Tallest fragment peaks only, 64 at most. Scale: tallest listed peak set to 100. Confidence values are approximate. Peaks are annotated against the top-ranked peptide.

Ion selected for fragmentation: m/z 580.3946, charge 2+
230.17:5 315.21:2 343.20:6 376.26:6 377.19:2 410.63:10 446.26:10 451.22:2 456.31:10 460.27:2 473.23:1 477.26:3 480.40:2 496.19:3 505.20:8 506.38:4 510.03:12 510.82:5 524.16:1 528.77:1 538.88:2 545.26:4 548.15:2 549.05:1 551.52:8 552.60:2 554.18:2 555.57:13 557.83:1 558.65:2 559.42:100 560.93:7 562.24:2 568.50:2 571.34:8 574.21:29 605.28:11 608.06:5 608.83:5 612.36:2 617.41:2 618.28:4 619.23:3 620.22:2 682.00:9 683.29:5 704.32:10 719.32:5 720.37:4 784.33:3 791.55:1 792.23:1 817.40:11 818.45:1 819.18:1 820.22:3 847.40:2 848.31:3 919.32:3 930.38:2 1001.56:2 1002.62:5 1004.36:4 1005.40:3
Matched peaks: {"a(1)": 315.21, "b(1)": 343.20, "y(1)": 376.26, "y(1) iso1": 377.19, "b(2)": 456.31, "y(2)": 477.26, "y(3)": 548.15, "b(3)": 555.57, "precursor-H2O(2+)": 571.34, "y(4)": 605.28, "b(5)": 683.29, "y(5)": 704.32, "b(6)": 784.33, "y(6)": 817.40, "y(6) iso1": 818.45}
Top candidate: [+229.1629]-IIVGATK[+229.1629]
Assignment confidence: firm, 99%
Bonds covered: 6 of 6; Species: Mus musculus; Measured neutral mass: 1158.775 Da

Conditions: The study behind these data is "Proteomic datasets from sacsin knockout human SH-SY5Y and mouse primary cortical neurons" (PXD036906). Sample: Mus musculus. Digestion: trypsin. The data were collected using CID fragmentation. Fragment tolerance: 0.5 m/z.